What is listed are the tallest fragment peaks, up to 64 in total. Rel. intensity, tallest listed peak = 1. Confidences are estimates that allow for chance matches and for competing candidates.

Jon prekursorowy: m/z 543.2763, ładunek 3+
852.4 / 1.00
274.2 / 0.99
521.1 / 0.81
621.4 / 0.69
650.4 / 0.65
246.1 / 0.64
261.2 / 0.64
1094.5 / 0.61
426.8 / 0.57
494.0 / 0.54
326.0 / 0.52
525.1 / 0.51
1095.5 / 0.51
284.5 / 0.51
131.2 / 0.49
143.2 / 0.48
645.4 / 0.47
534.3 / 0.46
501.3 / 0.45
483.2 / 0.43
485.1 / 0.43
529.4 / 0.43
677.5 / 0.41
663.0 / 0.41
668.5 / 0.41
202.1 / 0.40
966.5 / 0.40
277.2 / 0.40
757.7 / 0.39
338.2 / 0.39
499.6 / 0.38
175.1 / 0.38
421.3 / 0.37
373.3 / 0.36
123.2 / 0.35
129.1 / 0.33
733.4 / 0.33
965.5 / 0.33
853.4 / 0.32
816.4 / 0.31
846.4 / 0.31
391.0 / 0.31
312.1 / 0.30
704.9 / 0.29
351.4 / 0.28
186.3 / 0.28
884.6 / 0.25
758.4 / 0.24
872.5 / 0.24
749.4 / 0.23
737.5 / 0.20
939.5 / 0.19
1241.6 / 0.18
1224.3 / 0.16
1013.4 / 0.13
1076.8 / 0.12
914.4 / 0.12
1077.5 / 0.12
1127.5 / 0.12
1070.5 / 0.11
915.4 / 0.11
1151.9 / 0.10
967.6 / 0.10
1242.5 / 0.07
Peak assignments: 261.2 (y_2 +NK), 131.2 (y_2 2+), 650.4 (y_5 +FK[Carbamidomethyl]G), 852.4 (y_7 +SD), 426.8 (y_7 2+), 965.5 (y_8 +L), 483.2 (y_8 2+), 1094.5 (y_9 +E), 1241.6 (y_10 +F), 621.4 (y_10 2+), 757.7 (y_12 2+ +C[Carbamidomethyl]L), 274.2 (b_2 +IC[Carbamidomethyl]), 534.3 (b_4 +LF), 129.1 (y_1-H2O), 246.1 (a_2), 853.4 (y_7 isotope), 1095.5 (y_9 isotope), 1242.5 (y_10 isotope)
Call: IC[Carbamidomethyl]LFELSDFK[Carbamidomethyl]GNK
Estimated probability: 0.70
Precursor neutral mass: 1626.807 Da

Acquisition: Sample origin: Danio rerio. Experimental condition: material: extracellular vesicles. For digestion, trypsin was used. Acquisition: HCD on LTQ Orbitrap. The fragment scans are low resolution (about ±0.5 m/z).